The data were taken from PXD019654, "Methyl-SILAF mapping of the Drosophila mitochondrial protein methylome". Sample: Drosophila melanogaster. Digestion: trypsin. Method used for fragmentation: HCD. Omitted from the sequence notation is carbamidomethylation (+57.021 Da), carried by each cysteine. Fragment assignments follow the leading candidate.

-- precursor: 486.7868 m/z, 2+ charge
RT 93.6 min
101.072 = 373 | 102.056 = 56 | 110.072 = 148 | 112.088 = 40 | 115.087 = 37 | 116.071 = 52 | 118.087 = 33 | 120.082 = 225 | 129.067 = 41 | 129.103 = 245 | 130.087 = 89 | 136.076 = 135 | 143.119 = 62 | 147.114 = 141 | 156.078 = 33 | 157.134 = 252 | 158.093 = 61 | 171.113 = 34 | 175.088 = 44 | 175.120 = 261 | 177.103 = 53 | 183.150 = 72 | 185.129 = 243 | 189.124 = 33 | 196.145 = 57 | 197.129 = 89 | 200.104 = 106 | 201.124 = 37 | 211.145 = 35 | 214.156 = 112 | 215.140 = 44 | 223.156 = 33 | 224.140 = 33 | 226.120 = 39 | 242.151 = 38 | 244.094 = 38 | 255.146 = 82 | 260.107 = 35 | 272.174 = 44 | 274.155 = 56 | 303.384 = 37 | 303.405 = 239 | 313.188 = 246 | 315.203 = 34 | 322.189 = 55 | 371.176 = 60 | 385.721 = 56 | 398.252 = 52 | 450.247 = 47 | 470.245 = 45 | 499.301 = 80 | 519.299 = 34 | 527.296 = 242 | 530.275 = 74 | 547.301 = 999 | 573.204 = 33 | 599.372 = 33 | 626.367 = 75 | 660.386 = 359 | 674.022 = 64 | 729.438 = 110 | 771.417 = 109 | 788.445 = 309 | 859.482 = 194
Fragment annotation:
- 547.301: y4
- 101.072: imm(Q)
- 660.386: y5
- 788.445: y6
- 175.120: y1
- 157.134: a2
- 313.188: b3
- 185.129: b2
- 120.082: imm(F)
- 859.482: y7
- 214.156: internal QL-CO
- 771.417: y6-NH3
- 200.104: internal AQ
- 530.275: y4-NH3
- 183.150: internal LP-CO
- 158.093: y1-NH3
- 274.155: y4++
- 322.189: y2
- 450.247: y3
- 112.088: imm(R-NH3)
- 226.120: internal PQ
- 242.151: internal QL
- 211.145: internal LP
Leading candidate: LAQLPQFR - secure
Modifications: none; Calculated mass: 971.5553 Da; Error: +3.9 ppm; Bonds covered: 7 of 7; From protein: Tryptophan--tRNA ligase, mitochondrial (TrpRS-m, Q9VVL8); Location: 181-188; Species: Drosophila melanogaster; Order not fixed by the main ion series: none